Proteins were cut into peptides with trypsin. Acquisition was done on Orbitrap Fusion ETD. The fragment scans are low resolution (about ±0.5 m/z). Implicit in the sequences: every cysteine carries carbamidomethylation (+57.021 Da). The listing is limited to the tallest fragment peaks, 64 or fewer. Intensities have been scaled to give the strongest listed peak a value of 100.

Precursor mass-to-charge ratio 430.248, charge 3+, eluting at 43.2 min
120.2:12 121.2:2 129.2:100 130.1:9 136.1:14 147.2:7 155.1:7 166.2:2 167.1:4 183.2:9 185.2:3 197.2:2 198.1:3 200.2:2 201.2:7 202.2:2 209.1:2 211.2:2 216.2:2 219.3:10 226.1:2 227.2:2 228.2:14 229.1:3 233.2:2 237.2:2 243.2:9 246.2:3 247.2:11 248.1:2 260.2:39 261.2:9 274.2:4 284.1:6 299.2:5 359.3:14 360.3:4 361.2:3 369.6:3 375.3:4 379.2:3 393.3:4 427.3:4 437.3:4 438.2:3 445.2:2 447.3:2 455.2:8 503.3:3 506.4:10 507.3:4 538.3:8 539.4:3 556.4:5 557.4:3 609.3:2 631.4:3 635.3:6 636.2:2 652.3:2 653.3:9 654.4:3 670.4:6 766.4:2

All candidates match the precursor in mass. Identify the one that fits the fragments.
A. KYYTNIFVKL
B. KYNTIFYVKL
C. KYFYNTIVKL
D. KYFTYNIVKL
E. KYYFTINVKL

A - KYYTNIFVKL. Ion types: b and y; matched: 7 for A, 4 for B, 2 for C, 3 for D and 5 for E.

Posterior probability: 99%
Peak assignments:
- 260.2: y2
- 136.1: imm. Y
- 359.3: y3
- 228.2: b3++
- 120.2: imm. F
- 219.3: b3-H2O++
- 506.4: y4
- 653.3: b5-NH3
- 243.2: y2-NH3
- 538.3: b4-H2O
- 455.2: b3
- 670.4: b5
- 556.4: b4
- 437.3: b3-H2O
- 360.3: y3 iso1
- 274.2: b2-H2O
- 427.3: a3
- 507.3: y4 iso1
- 654.4: b5-NH3 iso1
- 539.4: b4-H2O iso1